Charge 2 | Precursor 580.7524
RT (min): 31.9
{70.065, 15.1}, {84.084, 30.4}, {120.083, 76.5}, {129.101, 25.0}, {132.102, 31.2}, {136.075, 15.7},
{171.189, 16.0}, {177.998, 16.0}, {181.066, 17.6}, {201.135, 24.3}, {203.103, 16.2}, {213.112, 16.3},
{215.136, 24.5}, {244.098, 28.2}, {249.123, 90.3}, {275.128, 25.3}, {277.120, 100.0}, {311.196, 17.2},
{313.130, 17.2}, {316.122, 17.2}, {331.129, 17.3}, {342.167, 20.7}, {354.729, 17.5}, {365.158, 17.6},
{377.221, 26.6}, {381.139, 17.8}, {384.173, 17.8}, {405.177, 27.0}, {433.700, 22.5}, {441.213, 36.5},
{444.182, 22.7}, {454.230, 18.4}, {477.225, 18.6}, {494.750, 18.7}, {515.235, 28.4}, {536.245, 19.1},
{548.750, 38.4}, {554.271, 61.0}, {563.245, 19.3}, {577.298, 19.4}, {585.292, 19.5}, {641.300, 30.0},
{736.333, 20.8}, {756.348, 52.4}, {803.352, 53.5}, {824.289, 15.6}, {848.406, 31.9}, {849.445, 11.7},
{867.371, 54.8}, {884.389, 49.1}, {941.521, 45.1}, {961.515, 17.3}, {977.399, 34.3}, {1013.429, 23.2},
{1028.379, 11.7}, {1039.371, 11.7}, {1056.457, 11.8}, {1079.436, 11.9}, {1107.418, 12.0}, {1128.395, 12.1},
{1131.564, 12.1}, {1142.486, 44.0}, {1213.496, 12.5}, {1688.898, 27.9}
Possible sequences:
1) FEQDAEKM(+15.99)F (confident)
Modifications: oxidation on M8 | Error: +4.0 ppm | Matched intensity: 35% | Bond coverage: 5 of 8 | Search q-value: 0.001 | Observed mass: 1159.490 Da
Peaks accounted for: 441.213: y3; 641.300: y5; 884.389: y7; 1013.429: y8; 277.120: b2; 405.177: b3; 377.221: y3-CH4SO; 577.298: y5-CH4SO; 867.371: y7-NH3; 977.399: b8-H2O; 249.123: a2; 548.750: precursor-CH4SO++; 120.083: Imm-F

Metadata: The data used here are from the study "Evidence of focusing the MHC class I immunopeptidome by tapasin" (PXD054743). Source organism: Homo sapiens. The sample: strain: LCL 721.220; material: B-lymphoblast cell line; genotype: HLA-B*44:02 with tapasin; extract: MHC class I immunoaffinity purified peptides, acid eluted; fraction: 6. These peptides were analyzed without prior protease digestion. Acquisition was done on TripleTOF 5600.